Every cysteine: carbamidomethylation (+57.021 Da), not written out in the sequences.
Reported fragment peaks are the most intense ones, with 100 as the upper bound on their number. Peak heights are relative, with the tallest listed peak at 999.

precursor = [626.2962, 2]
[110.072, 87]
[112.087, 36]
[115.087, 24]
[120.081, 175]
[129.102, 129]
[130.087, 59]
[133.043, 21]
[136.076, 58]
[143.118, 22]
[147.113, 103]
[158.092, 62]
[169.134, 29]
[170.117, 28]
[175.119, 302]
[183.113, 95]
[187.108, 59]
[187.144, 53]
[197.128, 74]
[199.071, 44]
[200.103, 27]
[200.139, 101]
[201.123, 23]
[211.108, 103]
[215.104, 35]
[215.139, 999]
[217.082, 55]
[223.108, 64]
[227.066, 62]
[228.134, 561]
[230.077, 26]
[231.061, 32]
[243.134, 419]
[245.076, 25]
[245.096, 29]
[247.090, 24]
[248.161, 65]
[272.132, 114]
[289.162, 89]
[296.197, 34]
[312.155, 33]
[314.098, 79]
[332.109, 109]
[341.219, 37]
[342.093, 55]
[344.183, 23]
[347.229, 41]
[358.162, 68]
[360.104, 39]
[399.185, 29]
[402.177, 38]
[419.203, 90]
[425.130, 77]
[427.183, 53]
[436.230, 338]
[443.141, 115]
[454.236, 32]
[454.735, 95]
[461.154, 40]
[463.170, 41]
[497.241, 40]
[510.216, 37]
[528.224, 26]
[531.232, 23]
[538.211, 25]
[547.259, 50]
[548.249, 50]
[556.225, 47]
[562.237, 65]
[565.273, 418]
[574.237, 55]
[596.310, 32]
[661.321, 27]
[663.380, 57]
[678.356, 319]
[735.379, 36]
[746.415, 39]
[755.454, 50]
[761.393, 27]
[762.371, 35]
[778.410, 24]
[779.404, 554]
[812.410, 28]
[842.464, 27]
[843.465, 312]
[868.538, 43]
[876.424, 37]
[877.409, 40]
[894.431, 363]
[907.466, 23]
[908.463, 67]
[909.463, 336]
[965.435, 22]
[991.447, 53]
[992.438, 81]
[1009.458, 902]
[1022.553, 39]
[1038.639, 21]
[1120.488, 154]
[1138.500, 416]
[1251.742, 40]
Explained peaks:
a2 215.14
y8 1009.46
y6 779.40
b2 243.13
y4 565.27
y9 1138.50
y7 894.43
y3 436.23
y5 678.36
y1 175.12
Imm-F 120.08
y9-H2O 1120.49
y2-NH3 272.13
int. DDT 332.11
y3-NH3 419.20
y2 289.16
y8-NH3 992.44
int. DDT-H2O 314.10
b3 358.16
y1-NH3 158.09
int. ED-H2O 227.07
int. DT 217.08
int. EDD-H2O 342.09
b5 574.24
y8-H2O 991.45
y4-NH3 548.25
y4-H2O 547.26
b5-H2O 556.23
int. DT-H2O 199.07
y7-NH3 877.41
int. EDDT 461.15
int. EDD 360.10
y7-H2O 876.42
Imm-R-NH3 112.09
y6-NH3 762.37
int. DD 231.06
y6-H2O 761.39
int. ED 245.08
int. TIE 344.18
Match: IEDDTIEFNR
Conf.: 0.99
Modifications: none
Elemental formula: C53H82N14O21
Mass error: -0.0 ppm
Matched intensity: 63%
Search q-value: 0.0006

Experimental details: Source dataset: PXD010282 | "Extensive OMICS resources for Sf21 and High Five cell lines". Species in the dataset: Spodoptera frugiperda and Trichoplusia ni. Recorded for this sample: strain: Sf21; material: cells; extract: tryptic peptides, high pH reversed-phase prefractionated; method: MaxQuant Andromeda peak list, HCD FTMS. For digestion, trypsin was used. Fragments with a clear isotope pattern were recalculated as singly charged ions.